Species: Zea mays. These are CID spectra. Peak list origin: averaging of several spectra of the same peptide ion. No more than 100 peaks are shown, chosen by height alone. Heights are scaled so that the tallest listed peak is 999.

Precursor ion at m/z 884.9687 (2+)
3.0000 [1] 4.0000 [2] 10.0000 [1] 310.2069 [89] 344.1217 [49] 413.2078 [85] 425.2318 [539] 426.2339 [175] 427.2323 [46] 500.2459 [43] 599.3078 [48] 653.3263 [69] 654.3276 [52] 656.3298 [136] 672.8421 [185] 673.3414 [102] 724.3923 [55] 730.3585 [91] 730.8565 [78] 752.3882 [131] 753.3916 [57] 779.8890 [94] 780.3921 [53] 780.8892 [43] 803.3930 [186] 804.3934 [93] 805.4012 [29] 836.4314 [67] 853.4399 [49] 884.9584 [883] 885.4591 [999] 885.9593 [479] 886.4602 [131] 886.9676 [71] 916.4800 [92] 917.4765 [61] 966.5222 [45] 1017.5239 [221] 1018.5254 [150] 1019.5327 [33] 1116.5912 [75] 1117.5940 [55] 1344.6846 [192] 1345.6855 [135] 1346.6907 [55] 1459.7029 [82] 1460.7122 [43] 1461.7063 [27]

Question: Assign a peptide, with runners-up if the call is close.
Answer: PLVDPMVTLFGSVHEK (99%)

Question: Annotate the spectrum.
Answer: 310.2069 is b3, 344.1217 is int(DPM), 413.2078 is y3, 425.2318 is b4, 426.2339 is b4 iso1, 427.2323 is b4 iso2, 599.3078 is y5, 653.3263 is b6, 654.3276 is b6 iso1, 656.3298 is y6, 672.8421 is y12^2, 673.3414 is y12^2 iso1, 724.3923 is a7, 730.3585 is y13^2, 730.8565 is y13^2 iso1, 752.3882 is b7, 753.3916 is b7 iso1, 779.8890 is y14^2, 780.3921 is y14^2 iso1, 780.8892 is y14^2 iso2, 803.3930 is y7, 804.3934 is y7 iso1, 805.4012 is y7 iso2, 836.4314 is y15^2, 853.4399 is b8, 884.9584 is p^2, 885.4591 is p^2 iso1, 885.9593 is p^2 iso2, 886.4602 is p^2 iso3, 916.4800 is y8, 917.4765 is y8 iso1, 966.5222 is b9, 1017.5239 is y9, 1018.5254 is y9 iso1, 1019.5327 is y9 iso2, 1116.5912 is y10, 1117.5940 is y10 iso1, 1344.6846 is y12, 1345.6855 is y12 iso1, 1346.6907 is y12 iso2, 1459.7029 is y13, 1460.7122 is y13 iso1, 1461.7063 is y13 iso2

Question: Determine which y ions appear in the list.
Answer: y3, y5, y6, y7, y8, y9, y10, y12, y13, y14 and y15.

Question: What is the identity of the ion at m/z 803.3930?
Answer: At m/z 803.3930 the ion is y7, which denotes the last 7 residues (FGSVHEK), charge 1+.

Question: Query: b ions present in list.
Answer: b3, b4, b6, b7, b8 and b9.